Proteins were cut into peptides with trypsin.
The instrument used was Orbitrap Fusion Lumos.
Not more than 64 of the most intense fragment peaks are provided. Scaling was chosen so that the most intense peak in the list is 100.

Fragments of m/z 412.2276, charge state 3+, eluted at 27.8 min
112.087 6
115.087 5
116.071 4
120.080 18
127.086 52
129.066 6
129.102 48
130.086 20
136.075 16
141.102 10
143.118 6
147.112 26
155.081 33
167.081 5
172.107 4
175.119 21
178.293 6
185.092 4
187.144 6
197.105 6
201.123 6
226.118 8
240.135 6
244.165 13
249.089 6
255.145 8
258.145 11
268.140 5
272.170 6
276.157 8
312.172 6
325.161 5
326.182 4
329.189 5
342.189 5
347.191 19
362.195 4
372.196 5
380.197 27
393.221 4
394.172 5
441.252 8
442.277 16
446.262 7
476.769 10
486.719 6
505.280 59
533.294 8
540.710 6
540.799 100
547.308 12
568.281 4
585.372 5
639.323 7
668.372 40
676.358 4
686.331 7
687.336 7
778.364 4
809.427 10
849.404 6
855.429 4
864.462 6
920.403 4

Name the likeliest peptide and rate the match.
GPAGAGRPELGPR
Confidence: 99%

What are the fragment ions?
  540.799 y11(2+)
  505.280 y10(2+)
  127.086 a2
  668.372 y6
  155.081 b2
  175.119 y1
  442.277 y4
  476.769 y9(2+)
  441.252 y8(2+)
  255.145 y2-NH3
  226.118 b3
  129.066 AG internal
  864.462 y8-NH3
  272.170 y2
  112.087 immonium R-NH3
  342.189 GAGR internal
  329.189 y3
  393.221 y12(3+)